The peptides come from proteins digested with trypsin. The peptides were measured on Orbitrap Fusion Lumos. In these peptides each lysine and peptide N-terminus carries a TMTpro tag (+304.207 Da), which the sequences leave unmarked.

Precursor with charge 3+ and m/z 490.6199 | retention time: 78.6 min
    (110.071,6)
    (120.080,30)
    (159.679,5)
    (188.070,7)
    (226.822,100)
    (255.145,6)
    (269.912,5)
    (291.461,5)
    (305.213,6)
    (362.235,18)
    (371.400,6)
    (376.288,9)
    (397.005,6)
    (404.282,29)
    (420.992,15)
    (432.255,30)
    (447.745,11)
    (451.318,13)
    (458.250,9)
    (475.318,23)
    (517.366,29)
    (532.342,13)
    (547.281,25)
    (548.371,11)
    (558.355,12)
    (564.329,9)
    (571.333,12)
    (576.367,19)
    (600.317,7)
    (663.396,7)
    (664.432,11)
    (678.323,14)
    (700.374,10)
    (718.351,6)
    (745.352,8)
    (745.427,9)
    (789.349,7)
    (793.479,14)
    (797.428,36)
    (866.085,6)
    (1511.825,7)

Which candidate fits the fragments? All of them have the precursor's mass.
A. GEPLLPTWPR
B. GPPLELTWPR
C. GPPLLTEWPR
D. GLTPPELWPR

D, i.e. GLTPPELWPR. Totals of matched b and y ions: 2 for A, 2 for B, 2 for C and 8 for D.

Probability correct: 0.99
Annotation: {"y3": 458.25, "y4": 571.33, "y5": 700.37, "y6": 797.43, "y7++": 447.75, "b1": 362.24, "b2": 475.32, "b3": 576.37, "y2-NH3": 255.15, "b3-H2O": 558.36, "a3": 548.37, "whole tag": 305.21}